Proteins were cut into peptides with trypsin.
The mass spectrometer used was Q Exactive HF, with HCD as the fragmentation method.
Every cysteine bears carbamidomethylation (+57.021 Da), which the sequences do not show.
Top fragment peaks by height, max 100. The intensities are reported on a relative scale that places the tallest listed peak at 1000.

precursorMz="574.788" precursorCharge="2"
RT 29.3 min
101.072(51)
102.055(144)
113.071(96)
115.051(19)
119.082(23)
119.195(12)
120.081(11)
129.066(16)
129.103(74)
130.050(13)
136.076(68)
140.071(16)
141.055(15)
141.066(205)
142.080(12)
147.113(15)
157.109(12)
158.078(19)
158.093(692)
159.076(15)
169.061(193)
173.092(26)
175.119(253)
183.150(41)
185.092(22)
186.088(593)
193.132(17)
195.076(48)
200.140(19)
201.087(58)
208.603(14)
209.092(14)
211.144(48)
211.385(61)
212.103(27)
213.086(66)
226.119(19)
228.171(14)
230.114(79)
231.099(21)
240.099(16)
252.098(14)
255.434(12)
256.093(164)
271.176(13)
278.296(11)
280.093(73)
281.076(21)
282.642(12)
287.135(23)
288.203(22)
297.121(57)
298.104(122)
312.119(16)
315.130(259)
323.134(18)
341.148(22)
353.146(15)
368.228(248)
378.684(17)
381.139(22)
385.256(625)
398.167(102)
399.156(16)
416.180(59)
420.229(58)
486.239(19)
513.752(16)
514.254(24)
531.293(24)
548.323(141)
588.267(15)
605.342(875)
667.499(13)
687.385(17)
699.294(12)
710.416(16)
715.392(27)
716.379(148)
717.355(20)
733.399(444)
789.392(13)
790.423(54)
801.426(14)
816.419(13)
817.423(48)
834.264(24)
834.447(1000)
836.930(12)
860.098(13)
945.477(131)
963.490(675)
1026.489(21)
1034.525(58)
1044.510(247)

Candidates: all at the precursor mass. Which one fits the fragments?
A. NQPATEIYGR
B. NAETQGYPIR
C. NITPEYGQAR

Candidate B, NAETQGYPIR. The b and y ion matches total 2 for A, 12 for B and 2 for C.

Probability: 0.99
Assigned peaks: 834.447 (y7); 605.342 (y5); 158.093 (a2); 963.490 (y8); 385.256 (y3); 186.088 (b2); 733.399 (y6); 315.130 (b3); 175.119 (y1); 368.228 (y3-17); 169.061 (b2-17); 716.379 (y6-17); 102.055 (immonium E); 548.323 (y4); 945.477 (y8-18); 298.104 (b3-17); 398.167 (b4-18); 230.114 (internal TQ); 136.076 (immonium Y); 213.086 (internal ET-18); 416.180 (b4); 201.087 (internal AE); 1034.525 (y9); 297.121 (b3-18); 101.072 (immonium Q); 211.144 (internal PI); 817.423 (y7-17); 183.150 (internal PI-28); 212.103 (internal TQ-18); 173.092 (internal AE-28); 531.293 (y4-17); 287.135 (a3); 288.203 (y2); 231.099 (internal ET); 399.156 (b4-17); 271.176 (y2-17); 157.109 (y1-18)